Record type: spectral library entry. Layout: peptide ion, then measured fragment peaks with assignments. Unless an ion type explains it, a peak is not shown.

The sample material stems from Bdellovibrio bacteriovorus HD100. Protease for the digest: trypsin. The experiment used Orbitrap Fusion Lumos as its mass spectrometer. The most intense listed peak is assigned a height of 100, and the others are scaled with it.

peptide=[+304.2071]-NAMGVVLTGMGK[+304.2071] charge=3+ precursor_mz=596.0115
213.160 [2] "VL internal"
215.139 [4] "LT internal"
296.196 [7] "VLT-18 internal"
305.214 [5] "intact tag"
314.207 [2] "VLT internal"
320.194 [2] "y3^2"
419.257 [10] "b1"
451.319 [18] "y1"
490.292 [13] "b2"
508.340 [69] "y2"
621.333 [16] "b3"
639.381 [19] "y3"
678.355 [91] "b4"
696.402 [37] "y4"
749.428 [12] "a5"
777.423 [100] "b5"
797.449 [26] "y5"
848.499 [3] "a6"
876.491 [54] "b6"
892.522 [3] "y6-18"
910.536 [6] "y6"
989.575 [4] "b7"
Reliability: 0.99

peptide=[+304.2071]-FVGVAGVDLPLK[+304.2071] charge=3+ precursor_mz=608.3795
183.149 [9] "LP-28 internal"
211.143 [5] "LP internal"
228.133 [5] "GVA internal"
272.124 [10] "GVD internal"
305.213 [8] "intact tag"
331.231 [34] "y3^2"
343.161 [15] "AGVD internal"
424.286 [3] "a1"
451.319 [63] "y1"
452.280 [17] "b1"
551.349 [17] "b2"
564.403 [39] "y2"
599.381 [3] "y9-18^2"
661.455 [100] "y3"
679.447 [17] "a4"
707.438 [50] "b4"
774.535 [5] "y4"
778.476 [26] "b5"
835.497 [48] "b6"
889.572 [7] "y5"
934.561 [4] "b7"
1049.593 [31] "b8"
1162.672 [3] "b9"
Reliability: 0.99